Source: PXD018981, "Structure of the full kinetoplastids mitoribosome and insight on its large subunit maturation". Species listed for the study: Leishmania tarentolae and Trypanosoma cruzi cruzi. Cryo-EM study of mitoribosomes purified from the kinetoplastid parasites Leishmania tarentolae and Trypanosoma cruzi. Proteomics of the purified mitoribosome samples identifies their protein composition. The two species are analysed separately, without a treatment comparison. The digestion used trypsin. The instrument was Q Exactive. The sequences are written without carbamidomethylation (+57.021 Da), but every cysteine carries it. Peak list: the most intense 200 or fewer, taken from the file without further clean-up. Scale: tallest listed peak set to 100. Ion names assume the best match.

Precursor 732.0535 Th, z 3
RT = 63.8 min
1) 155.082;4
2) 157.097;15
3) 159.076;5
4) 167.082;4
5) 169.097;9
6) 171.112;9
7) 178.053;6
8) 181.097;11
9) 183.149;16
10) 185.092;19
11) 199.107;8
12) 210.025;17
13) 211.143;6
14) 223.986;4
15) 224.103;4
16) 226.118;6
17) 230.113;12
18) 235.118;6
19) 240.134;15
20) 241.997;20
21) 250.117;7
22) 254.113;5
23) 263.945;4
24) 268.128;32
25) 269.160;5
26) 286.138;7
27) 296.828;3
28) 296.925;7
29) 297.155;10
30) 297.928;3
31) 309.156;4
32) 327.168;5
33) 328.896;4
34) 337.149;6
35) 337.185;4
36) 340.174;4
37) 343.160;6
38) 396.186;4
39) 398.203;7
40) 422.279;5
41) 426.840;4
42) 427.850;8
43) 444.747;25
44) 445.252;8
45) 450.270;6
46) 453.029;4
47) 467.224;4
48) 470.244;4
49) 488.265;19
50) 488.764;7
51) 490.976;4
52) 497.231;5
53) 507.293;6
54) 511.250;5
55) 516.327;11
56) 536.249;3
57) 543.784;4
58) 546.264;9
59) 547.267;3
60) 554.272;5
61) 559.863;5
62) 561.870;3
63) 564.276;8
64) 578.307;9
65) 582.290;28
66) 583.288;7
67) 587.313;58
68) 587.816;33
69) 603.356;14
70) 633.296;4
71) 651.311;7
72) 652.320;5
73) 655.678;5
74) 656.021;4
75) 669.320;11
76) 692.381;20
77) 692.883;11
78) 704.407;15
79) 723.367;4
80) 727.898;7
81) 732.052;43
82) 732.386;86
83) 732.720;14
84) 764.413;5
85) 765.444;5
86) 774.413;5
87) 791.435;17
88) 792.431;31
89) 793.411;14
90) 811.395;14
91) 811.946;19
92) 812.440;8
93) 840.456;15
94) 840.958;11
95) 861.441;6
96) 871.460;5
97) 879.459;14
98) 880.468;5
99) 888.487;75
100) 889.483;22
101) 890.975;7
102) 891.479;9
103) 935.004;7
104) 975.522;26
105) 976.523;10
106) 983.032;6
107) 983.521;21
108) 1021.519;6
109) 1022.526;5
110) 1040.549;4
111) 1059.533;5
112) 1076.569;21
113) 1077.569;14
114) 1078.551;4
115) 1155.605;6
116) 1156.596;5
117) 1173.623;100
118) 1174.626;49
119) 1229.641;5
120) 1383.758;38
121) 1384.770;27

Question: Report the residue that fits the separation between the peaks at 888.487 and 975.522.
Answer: The residue matching the gap of 87.035 is serine (S), residue mass 87.032.

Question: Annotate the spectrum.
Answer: 155.08 = internal-GP; 157.10 = internal-SP-CO; 159.08 = internal-AS; 167.08 = internal-SP-H2O; 169.10 = internal-PA; 171.11 = internal-PT-CO; 181.10 = internal-PT-H2O; 183.15 = internal-PI-CO; 185.09 = internal-SP; 199.11 = internal-PT; 211.14 = internal-PI; 226.12 = internal-GPA; 230.11 = b3; 240.13 = internal-PAA; 268.13 = internal-PST-H2O; 286.14 = internal-PST; 297.16 = internal-GPAA; 309.16 = b4-H2O; 327.17 = b4; 337.19 = internal-PAAP; 343.16 = internal-ASPS; 396.19 = b5-H2O; 444.75 = y9++; 445.25 = y9++ M+1; 450.27 = internal-PAAPI; 488.27 = y10++; 488.76 = y10++ M+1; 497.23 = b6-H2O; 511.25 = internal-PSTGPA; 516.33 = y5; 578.31 = y12-H2O++; 587.31 = y12++; 587.82 = y12++ M+1; 603.36 = y6; 651.31 = b8-H2O; 652.32 = b8-H2O M+1; 669.32 = b8; 692.38 = y14++; 692.88 = y14++ M+1; 704.41 = y7; 727.90 = y15++; 732.05 = prec+++; 732.39 = prec+++ M+1; 732.72 = prec+++ M+2; 774.41 = y8-NH3; 791.44 = y8; 811.40 = b10; 811.95 = y17++; 812.44 = y17++ M+1; 840.46 = y18++; 840.96 = y18++ M+1; 871.46 = y9-NH3; 888.49 = y9; 889.48 = y9 M+1; 890.98 = y19++; 891.48 = y19++ M+1; 975.52 = y10; 976.52 = y10 M+1; 983.03 = y21++; 1021.52 = b12; 1022.53 = b12 M+1; 1059.53 = y11-NH3; 1076.57 = y11; 1077.57 = y11 M+1; 1155.61 = y12-H2O; 1173.62 = y12; 1174.63 = y12 M+1; 1383.76 = y14; 1384.77 = y14 M+1

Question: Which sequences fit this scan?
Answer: AASPSTGPAAPIPTSPSTSGGRVK (almost certain)